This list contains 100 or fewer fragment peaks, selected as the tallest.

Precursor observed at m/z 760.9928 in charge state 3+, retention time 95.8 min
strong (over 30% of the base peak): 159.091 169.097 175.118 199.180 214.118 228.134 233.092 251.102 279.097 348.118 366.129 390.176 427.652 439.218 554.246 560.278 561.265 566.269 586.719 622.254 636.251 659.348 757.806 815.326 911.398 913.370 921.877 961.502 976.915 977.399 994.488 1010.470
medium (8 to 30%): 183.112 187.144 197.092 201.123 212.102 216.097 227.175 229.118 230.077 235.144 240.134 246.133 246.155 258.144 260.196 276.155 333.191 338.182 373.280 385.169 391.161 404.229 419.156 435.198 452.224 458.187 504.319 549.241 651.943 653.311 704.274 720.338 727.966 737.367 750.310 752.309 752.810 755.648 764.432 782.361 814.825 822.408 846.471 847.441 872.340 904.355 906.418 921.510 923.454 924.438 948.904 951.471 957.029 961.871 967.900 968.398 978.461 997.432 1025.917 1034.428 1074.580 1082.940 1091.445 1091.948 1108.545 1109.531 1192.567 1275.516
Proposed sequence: VNDGPFADFNGVVEEVDYEK with a calcium ion in place of two protons (+37.947 Da) (unlocalised) (confidence 90%)
Peaks accounted for:
ion	m/z
y3	439.218
y7	911.398
y8	1010.470
y17++	976.915
y4	554.246
b2	214.118
y2-H2O	258.144
y6	782.361
y19++ isotope	1091.948
y19-NH3++	1082.940
y17-NH3++	968.398
y18++	1034.428
y2	276.155
y18-NH3++	1025.917
y19+++	727.966
y5	653.311
y17-H2O++	967.900
y19++	1091.445
y9	1109.531
b2-NH3	197.092

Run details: Proteins were subjected to digestion with trypsin. Mass spectrometer Q Exactive HF, fragmentation HCD.